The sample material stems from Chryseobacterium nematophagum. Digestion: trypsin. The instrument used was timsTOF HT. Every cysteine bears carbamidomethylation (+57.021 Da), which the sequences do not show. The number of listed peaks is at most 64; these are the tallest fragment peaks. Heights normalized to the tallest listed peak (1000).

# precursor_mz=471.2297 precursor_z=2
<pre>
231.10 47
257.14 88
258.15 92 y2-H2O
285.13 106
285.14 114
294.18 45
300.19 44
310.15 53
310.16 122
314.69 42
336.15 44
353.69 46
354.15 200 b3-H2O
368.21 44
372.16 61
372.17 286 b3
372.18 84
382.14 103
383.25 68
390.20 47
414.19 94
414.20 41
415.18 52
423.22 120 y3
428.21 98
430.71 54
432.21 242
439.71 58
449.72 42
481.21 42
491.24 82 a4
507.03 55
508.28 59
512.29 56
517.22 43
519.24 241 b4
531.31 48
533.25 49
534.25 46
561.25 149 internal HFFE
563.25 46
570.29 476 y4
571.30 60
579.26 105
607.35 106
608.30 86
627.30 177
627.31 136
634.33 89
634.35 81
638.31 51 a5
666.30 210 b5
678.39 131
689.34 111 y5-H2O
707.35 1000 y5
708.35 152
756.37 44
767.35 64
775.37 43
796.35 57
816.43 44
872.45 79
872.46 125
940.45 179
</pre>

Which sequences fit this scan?
SFHFFEK
Confidence in the match: very high, 98%

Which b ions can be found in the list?
b3, b4 and b5.

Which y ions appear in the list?
y3, y4 and y5.

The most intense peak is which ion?
m/z 707.35, ion y5, the last 5 residues (HFFEK), charge 1+.

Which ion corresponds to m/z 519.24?
The m/z 519.24 peak is b4, meaning the first 4 residues (SFHF), charge 1+.